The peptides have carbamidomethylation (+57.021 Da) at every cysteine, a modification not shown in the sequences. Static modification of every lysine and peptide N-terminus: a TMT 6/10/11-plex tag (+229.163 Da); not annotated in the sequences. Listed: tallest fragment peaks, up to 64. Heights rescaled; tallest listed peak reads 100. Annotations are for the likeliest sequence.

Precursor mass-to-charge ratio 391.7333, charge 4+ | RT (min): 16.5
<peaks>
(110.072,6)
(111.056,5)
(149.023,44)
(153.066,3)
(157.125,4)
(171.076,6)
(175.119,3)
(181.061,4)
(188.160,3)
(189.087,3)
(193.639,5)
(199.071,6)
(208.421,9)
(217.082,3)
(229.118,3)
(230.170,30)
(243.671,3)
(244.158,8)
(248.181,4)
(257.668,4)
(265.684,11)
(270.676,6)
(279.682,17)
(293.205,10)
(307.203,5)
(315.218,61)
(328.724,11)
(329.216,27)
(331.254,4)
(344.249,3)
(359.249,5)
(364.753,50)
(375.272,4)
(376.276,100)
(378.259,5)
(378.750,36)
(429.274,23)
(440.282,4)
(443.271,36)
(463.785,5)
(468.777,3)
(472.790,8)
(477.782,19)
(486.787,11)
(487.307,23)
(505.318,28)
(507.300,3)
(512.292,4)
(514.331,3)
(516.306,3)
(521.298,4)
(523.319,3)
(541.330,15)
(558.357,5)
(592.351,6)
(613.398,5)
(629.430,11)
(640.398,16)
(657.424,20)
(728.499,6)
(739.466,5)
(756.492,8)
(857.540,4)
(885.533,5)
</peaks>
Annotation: 189.09 (int ES-CO), 193.64 (b1++), 199.07 (int ES-H2O), 217.08 (int ES), 229.12 (int VE), 230.17 (cleaved tag), 244.16 (y2-H2O++), 270.68 (b3-H2O++), 279.68 (b3++), 329.22 (b4++), 359.25 (y1-NH3), 376.28 (y1), 378.75 (b5++), 440.28 (b2-NH3), 443.27 (b6++), 477.78 (b7-H2O++), 486.79 (b7++), 487.31 (y2-H2O), 505.32 (y2), 521.30 (b8-H2O++), 541.33 (b3-NH3), 558.36 (b3), 592.35 (y3), 629.43 (a4), 640.40 (b4-NH3), 657.42 (b4), 728.50 (a5), 739.47 (b5-NH3), 756.49 (b5), 857.54 (a6), 885.53 (b6)
Top candidate: RATVVESSEK
Confidence in the match: 0.99
Modifications: only the fixed ones
Chemical formula: C61[13C]8H120N16[15N]2O22
Error: +0.5 ppm
Intensity explained: 60%
Species: Homo sapiens

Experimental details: The sample is from Homo sapiens. Experimental condition: run type: fraction series; material: cells; fraction: 3. Peptides were produced with trypsin as the protease. How were the spectra acquired? On Q Exactive HF, using HCD.